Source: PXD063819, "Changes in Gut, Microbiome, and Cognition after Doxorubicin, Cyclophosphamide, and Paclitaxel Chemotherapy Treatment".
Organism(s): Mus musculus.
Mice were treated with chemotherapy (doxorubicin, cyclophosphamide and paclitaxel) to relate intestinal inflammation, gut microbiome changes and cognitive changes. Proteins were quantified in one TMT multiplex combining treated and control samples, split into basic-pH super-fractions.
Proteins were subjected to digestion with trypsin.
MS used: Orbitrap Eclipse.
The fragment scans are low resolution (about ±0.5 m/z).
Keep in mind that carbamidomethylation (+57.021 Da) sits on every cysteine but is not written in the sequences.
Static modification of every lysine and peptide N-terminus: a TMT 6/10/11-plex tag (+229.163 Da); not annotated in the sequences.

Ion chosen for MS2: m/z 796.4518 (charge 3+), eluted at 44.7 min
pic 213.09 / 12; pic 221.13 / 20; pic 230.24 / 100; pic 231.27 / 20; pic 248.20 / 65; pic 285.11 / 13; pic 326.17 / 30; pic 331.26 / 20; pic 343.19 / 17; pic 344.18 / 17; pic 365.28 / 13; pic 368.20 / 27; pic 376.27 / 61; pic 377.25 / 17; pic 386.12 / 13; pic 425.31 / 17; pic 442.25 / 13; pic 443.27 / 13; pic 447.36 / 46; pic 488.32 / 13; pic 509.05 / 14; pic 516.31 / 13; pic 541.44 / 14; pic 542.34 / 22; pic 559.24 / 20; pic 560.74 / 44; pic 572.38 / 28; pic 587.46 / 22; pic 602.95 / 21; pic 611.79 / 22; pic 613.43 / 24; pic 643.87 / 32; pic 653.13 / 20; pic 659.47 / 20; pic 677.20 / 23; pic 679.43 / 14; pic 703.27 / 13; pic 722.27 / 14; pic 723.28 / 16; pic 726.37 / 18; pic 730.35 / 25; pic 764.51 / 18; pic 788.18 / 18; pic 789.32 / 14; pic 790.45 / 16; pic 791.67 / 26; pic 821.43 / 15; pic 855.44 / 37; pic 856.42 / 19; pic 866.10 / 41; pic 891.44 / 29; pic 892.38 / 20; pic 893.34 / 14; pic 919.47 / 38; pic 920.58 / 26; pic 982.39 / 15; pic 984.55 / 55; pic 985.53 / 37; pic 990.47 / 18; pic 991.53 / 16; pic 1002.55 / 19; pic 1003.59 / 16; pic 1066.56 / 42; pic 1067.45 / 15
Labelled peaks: 376.27 (y1) | 984.55 (y7) | 447.36 (y2) | 1066.56 (b7) | 919.47 (b6) | 985.53 (y7 isotope) | 643.87 (b9-H2O++) | 891.44 (y14++ or a6) | 920.58 (b6 isotope) | 542.34 (y8++ or y3-H2O) | 331.26 (b1) | 659.47 (y4) | 377.25 (y1 isotope) | 790.45 (b5) | 1067.45 (b7 isotope)
Likeliest peptide: TM(+15.99)QALEFHTVPVEVLAK
Estimated confidence: 99%
Competing matches: -
Modified residues: oxidation on M2
Formula: C103[13C]8H181N23[15N]2O30S
Precursor mass error: -0.0 ppm
Protein match: Galectin-3-binding protein (Lgals3bp, Q07797)
Organism: Mus musculus
Precursor neutral mass: 2386.334 Da
Order not shown by the fragments: M2-L5, H8-V10, P11-E13, V14-L15